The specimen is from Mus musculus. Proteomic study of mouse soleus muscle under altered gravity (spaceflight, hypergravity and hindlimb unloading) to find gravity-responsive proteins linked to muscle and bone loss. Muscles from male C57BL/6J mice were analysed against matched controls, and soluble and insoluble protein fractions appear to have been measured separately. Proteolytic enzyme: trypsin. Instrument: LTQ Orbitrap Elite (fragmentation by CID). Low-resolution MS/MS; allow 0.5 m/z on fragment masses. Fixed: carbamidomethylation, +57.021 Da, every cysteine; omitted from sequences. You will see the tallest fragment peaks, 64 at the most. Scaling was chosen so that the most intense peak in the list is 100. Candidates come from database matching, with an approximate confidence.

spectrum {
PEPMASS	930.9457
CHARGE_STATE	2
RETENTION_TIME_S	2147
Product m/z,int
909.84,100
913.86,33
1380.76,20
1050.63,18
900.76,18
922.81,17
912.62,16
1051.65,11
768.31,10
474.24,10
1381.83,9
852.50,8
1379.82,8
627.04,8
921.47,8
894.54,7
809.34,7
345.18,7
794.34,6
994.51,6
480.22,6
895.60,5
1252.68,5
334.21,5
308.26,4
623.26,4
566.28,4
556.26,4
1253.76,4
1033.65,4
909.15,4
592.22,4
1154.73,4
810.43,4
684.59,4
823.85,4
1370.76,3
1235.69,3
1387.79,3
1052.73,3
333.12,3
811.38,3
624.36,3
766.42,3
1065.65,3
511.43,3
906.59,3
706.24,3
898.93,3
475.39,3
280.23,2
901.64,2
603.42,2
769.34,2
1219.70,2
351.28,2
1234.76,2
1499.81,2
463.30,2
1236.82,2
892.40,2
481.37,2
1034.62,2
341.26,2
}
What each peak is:
  345.18 y3+
  474.24 y4+
  603.42 y5+
  766.42 y6+
  894.54 y7+
  1050.63 y8+
  1252.68 y10+
  627.04 y10++
  811.38 b7+
  1387.79 b11+
  1033.65 y8-NH3+
  1234.76 y10-H2O+
  1235.69 y10-NH3+
  922.81 parent-NH3++
  475.39 y4+ M+1
  895.60 y7+ M+1
  1034.62 y8-NH3+ M+1
  1051.65 y8+ M+1
  1236.82 y10-NH3+ M+1
  1253.76 y10+ M+1
Suggested sequence: (carb)-HIAEDSDRKYEEVAR, probability 0.80 or none of these, probability 0.20